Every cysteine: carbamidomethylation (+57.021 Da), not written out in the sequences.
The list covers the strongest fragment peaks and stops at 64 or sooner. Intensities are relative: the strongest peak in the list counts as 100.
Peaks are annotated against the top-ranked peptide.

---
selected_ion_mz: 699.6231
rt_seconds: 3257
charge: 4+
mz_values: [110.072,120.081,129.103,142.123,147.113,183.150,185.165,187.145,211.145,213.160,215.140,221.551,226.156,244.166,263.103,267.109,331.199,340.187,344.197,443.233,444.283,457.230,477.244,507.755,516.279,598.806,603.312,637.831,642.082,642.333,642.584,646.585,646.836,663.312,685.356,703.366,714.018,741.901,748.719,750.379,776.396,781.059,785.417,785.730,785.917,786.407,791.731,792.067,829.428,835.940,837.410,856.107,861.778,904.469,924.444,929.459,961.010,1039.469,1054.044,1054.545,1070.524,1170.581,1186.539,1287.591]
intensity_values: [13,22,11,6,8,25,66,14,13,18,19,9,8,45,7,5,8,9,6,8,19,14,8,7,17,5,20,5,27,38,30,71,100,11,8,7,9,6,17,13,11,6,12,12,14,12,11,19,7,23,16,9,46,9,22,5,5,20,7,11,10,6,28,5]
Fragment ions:
646.836 → y24^4+i
646.585 → y24^4
185.165 → a2
861.778 → y24^3
244.166 → y2
835.940 → y16^2
603.312 → y17^3
444.283 → y4
792.067 → y22^3+i
213.160 → b2
748.719 → y21^3
785.917 → y15^2+i
110.072 → imm H
785.417 → y15^2
791.731 → y22^3
129.103 → y1-H2O
663.312 → PLEHGE internal
1054.545 → y20^2+i
340.187 → PLE internal
904.469 → y17^2
477.244 → PLEH internal
685.356 → y13^2
331.199 → y3
147.113 → y1
226.156 → y2-H2O
829.428 → y23^3
1054.044 → y20^2
741.901 → y14^2
929.459 → y9
961.010 → y18^2
Best candidate: LVPLEHGEIHTSLINGRPSADDLSPK (prob. 99%)
Modified residues: none; Chemical formula: C122H199N35O40; Theoretical neutral mass: 2794.4614 Da; Precursor error: +0.7 ppm; Matched intensity: 57%; Organism: Homo sapiens; Order taken from the database: L1-V2, G7-E8, I14-R17, P18-D22

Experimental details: Sample organism: Homo sapiens. The sample: material: kidney tissue; method: LC-MS/MS, Q Exactive HF. Digestion was done with trypsin. MS2 fragmentation method: HCD.